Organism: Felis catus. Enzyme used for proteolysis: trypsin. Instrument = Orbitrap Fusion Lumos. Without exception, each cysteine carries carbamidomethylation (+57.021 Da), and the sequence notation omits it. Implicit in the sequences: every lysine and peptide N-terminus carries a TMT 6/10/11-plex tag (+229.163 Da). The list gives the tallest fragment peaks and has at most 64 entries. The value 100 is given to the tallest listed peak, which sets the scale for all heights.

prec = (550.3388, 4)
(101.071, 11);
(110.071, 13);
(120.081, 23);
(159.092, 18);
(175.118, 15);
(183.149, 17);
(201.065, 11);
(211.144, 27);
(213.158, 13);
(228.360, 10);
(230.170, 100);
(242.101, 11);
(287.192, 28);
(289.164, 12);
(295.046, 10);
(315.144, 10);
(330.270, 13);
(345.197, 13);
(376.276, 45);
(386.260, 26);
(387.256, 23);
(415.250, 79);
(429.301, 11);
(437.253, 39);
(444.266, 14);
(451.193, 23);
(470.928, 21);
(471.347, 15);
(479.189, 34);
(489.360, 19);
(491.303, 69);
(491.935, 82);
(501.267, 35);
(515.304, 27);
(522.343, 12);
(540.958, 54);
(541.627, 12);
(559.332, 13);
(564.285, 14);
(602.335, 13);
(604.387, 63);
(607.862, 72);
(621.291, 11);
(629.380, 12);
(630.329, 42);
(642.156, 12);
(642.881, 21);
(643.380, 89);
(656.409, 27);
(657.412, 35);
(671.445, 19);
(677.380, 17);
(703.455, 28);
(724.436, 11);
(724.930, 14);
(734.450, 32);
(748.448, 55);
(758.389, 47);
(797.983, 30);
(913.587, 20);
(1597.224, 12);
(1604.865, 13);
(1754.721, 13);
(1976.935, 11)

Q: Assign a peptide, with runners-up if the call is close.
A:
1) DVADQVKAPLVLKD: 99%

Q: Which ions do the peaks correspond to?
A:
m/z 101.071: Q immonium
m/z 230.170: intact tag
m/z 345.197: b1+
m/z 444.266: b2+
m/z 491.303: y2+
m/z 515.304: b3+
m/z 602.335: a4+
m/z 604.387: y3+
m/z 607.862: b7++
m/z 630.329: b4+
m/z 643.380: b8++
m/z 671.445: y8++
m/z 703.455: y4+
m/z 748.448: b10++
m/z 758.389: b5+
m/z 797.983: b11++
m/z 913.587: y6+

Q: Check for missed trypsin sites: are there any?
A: Missed cleavages: 2; C-terminal to K7 and K13.

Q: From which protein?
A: DJ-1/PfpI domain-containing protein (PARK7, A0ABI7ZWL6), residues 156 to 169.

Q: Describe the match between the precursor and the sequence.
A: The deviation from the calculated m/z of 550.3395 is -1.3 ppm.